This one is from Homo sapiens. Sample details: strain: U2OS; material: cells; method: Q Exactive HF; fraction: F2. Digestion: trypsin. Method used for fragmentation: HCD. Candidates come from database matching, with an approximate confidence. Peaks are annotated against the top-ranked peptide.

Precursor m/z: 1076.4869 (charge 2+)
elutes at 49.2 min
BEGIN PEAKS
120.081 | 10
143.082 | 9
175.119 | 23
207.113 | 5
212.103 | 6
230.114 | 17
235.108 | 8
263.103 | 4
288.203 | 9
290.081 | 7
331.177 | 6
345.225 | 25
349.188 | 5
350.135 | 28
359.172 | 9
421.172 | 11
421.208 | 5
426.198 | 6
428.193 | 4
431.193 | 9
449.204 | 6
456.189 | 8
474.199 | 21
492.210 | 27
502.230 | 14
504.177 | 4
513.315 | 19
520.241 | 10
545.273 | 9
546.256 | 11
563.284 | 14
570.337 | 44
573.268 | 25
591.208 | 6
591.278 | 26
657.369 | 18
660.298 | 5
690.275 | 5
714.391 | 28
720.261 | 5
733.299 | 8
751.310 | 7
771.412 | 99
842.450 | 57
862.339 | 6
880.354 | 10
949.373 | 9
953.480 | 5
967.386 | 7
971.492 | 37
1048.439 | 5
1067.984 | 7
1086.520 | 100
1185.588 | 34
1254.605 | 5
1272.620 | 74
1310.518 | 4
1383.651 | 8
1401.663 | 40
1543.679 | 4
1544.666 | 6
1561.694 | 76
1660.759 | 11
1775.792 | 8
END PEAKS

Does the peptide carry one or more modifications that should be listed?
Yes, it carries carbamidomethylation on C7.

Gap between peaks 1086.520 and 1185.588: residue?
Taking the difference yields 99.068, in agreement with valine (V), residue mass 99.068.

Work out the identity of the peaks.
175.119 = y1; 288.203 = y2; 345.225 = y3; 513.315 = y5; 570.337 = y6; 657.369 = y7; 714.391 = y8; 771.412 = y9; 842.450 = y10; 971.492 = y11; 1086.520 = y12; 1185.588 = y13; 1272.620 = y14; 1401.663 = y15; 1561.694 = y16; 1660.759 = y17; 1775.792 = y18; 143.082 = b2; 230.114 = b3; 492.210 = b5; 591.278 = b6; 751.310 = b7; 880.354 = b8; 967.386 = b9; 1310.518 = b12; 953.480 = y11-H2O; 1254.605 = y14-H2O; 1383.651 = y15-H2O; 1543.679 = y16-H2O; 1544.666 = y16-NH3; 212.103 = b3-H2O; 359.172 = b4-H2O; 474.199 = b5-H2O; 573.268 = b6-H2O; 733.299 = b7-H2O; 862.339 = b8-H2O; 949.373 = b9-H2O; 1048.439 = b10-H2O; 563.284 = a6; 207.113 = internal-SF-CO; 235.108 = internal-SF; 263.103 = internal-FD; 290.081 = internal-C[+57.0215]E; 350.135 = internal-SFD; 421.172 = internal-ASFD; 449.204 = internal-SFDV; 504.177 = internal-DVC[+57.0215]E; 120.081 = immonium F

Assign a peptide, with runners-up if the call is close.
  AASFDVC[+57.0215]ESVDEAGGSGPAGLR (almost certain, 99%)

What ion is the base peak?
It is y12 at m/z 1086.520: the last 12 residues (DEAGGSGPAGLR), charge 1+.

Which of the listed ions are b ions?
b2, b3, b5, b6, b7, b8, b9 and b12.

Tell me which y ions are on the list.
y1, y2, y3, y5, y6, y7, y8, y9, y10, y11, y12, y13, y14, y15, y16, y17 and y18.